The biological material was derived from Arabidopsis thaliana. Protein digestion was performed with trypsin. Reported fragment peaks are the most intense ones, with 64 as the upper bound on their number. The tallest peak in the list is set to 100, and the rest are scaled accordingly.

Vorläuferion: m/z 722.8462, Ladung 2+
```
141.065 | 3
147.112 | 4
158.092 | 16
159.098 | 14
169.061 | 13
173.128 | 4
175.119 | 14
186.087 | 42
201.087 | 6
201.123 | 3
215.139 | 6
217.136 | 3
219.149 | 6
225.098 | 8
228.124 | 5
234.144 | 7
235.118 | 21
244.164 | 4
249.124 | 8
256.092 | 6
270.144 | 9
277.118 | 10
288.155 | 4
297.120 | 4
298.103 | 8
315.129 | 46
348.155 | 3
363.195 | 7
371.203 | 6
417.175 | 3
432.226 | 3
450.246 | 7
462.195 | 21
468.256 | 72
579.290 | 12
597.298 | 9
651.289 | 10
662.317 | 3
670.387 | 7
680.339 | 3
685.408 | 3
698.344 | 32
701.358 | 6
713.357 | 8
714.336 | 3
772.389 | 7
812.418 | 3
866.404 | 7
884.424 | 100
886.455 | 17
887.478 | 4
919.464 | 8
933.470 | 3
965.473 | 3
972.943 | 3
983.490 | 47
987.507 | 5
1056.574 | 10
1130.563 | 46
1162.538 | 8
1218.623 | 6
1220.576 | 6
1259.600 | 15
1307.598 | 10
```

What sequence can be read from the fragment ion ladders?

The precursor at m/z 722.8462, charge 2+, has a neutral mass of 1443.678 Da.

y ions, from the C-terminus, starting at water plus a proton (19.018):
y1 147.112: +128.094 = K
y2 234.144: +87.032 = S
y3 371.203: +137.059 = H
y4 468.256: +97.053 = P
y5 597.298: +129.042 = E
y6 698.344: +101.046 = T
y7 884.424: +186.080 = W
y8 983.490: +99.066 = V
y9 1130.563: +147.073 = F
y10 1259.600: +129.037 = E
Intact peptide (MH+) less the final y ion: 185.09 = tentatively A + N, or G + Q, order unknown

The b-ion series, read from the N-terminus, with a start of 1.007 (one proton):
b2 186.087: +185.080 = tentatively A + N, or G + Q, order unknown
b3 315.129: +129.042 = E
b4 462.195: +147.066 = F

These singly charged ions give only part of the sequence: [185.080]EFVWTEPHSK.

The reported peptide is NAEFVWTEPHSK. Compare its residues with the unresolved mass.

Gap 185.080 -> NA (185.080)
Calculated mass 1443.678 Da; observed 1443.678 Da.

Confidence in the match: 0.99
Interpreted peaks: y1 147.112, a2 158.092, b2-NH3 169.061, b2 186.087, AE internal 201.087, HS internal 225.098, y2 234.144, PH internal 235.118, EF-CO internal 249.124, EF internal 277.118, b3-H2O 297.120, b3-NH3 298.103, b3 315.129, AEF internal 348.155, y3 371.203, WTE internal 417.175, y4-H2O 450.246, b4 462.195, y4 468.256, y5-H2O 579.290, y5 597.298, y6-H2O 680.339, y6 698.344, precursor-NH3^2 714.336, y7-H2O 866.404, y7 884.424, y8-H2O 965.473, y8 983.490, y9 1130.563, y10 1259.600